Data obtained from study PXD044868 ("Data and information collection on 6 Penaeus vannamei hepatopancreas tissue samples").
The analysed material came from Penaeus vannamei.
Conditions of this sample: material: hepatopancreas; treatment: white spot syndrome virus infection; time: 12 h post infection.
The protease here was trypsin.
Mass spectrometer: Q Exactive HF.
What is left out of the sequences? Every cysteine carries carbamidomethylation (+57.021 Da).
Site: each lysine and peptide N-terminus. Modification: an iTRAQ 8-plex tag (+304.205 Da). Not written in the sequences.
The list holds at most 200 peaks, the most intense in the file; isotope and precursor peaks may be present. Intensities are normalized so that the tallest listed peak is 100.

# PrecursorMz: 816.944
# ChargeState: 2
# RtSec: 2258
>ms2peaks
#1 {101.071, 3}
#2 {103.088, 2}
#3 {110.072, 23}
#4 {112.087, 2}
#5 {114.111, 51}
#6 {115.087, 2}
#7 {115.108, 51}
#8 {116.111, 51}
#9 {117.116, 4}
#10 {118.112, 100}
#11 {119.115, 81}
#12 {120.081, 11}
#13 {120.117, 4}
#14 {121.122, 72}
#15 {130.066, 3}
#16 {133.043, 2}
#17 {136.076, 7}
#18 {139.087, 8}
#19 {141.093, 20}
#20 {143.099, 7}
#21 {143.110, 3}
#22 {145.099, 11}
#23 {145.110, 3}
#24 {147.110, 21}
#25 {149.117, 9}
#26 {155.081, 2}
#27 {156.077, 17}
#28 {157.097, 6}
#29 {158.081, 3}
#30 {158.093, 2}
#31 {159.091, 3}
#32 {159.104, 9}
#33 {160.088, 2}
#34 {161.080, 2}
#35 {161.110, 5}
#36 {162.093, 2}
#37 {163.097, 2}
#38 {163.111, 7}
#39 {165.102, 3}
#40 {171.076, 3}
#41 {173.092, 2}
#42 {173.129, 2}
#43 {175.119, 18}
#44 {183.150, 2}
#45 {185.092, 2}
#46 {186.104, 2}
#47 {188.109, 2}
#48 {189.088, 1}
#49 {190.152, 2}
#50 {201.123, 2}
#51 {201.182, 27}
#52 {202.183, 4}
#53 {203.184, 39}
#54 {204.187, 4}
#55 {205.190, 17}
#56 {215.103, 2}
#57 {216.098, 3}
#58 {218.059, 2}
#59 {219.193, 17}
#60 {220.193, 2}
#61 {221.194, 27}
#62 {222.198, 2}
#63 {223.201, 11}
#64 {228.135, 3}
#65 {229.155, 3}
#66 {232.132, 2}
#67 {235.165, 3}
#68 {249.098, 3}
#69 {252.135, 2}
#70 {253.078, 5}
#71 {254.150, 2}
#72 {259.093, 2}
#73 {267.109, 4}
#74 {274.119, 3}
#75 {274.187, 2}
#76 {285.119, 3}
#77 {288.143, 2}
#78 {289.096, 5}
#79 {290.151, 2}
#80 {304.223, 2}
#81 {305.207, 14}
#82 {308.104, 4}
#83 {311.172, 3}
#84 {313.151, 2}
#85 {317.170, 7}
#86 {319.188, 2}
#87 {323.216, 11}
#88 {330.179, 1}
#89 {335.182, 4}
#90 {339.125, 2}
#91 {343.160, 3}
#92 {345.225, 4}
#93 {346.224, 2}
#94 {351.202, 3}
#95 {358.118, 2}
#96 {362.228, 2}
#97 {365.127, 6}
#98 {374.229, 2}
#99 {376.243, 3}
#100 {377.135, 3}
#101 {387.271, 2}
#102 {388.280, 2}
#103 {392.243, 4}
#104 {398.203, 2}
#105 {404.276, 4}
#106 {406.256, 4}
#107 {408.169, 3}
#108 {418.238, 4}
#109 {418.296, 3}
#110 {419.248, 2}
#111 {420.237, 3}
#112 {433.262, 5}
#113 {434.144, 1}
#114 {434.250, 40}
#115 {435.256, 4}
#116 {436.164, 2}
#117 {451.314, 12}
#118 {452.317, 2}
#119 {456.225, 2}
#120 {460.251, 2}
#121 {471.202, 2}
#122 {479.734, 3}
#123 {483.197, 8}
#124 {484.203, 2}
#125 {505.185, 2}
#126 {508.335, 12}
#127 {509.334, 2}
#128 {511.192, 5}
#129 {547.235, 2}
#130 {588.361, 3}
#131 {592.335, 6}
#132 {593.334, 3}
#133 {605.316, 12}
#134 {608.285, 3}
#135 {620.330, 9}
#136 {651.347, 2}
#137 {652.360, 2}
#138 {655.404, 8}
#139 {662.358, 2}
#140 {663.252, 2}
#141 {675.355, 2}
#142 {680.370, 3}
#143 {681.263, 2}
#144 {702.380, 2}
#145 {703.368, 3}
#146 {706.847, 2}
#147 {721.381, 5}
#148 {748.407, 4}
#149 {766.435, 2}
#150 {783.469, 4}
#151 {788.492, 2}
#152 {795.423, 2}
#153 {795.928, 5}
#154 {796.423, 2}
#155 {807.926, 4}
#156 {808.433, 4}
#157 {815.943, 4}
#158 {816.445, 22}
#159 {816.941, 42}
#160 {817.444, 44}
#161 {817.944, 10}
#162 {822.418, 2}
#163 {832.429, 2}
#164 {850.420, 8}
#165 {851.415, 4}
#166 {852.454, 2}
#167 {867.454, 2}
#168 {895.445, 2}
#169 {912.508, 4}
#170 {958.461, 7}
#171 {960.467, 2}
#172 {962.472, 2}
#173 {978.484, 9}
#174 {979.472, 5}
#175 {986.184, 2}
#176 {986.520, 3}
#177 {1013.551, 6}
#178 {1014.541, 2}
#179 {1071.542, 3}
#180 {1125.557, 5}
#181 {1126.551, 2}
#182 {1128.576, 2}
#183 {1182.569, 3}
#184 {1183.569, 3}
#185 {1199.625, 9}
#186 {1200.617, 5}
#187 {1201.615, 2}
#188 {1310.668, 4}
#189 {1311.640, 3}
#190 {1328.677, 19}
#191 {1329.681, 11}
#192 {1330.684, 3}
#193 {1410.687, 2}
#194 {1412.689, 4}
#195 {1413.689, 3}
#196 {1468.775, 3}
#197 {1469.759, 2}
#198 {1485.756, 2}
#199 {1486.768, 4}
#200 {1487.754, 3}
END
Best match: EWTEQFGK
Est. probability: 0.99
Runners-up: none
Chemical formula: C61[13C]14H113N17[15N]2O21; Theoretical neutral mass: 1631.8769 Da; Share of listed intensity explained: 48%; Bonds covered: 7 of 7; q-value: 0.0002; Measured neutral mass: 1631.873 Da; Stretches of unproven order: none
Peak annotations: 101.071: immonium Q, 114.111: reporter, 115.108: reporter, 116.111: reporter, 117.116: reporter, 118.112: reporter, 119.115: reporter, 120.117: reporter, 121.122: reporter, 159.091: immonium W, 392.243: y4^2, 406.256: a1, 434.250: b1, 435.256: b1 13C, 451.314: y1, 452.317: y1 13C, 508.335: y2, 509.334: y2 13C, 592.335: a2, 593.334: a2 13C, 620.330: b2, 655.404: y3, 703.368: b3-H2O, 721.381: b3, 766.435: y4-NH3, 783.469: y4, 807.926: parent-H2O^2, 808.433: parent-NH3^2, 816.941: parent^2, 817.444: parent^2 13C, 817.944: parent^2 13C2, 850.420: b4, 912.508: y5, 960.467: b5-H2O, 978.484: b5, 1013.551: y6, 1125.557: b6, 1126.551: b6 13C, 1182.569: b7, 1183.569: b7 13C, 1199.625: y7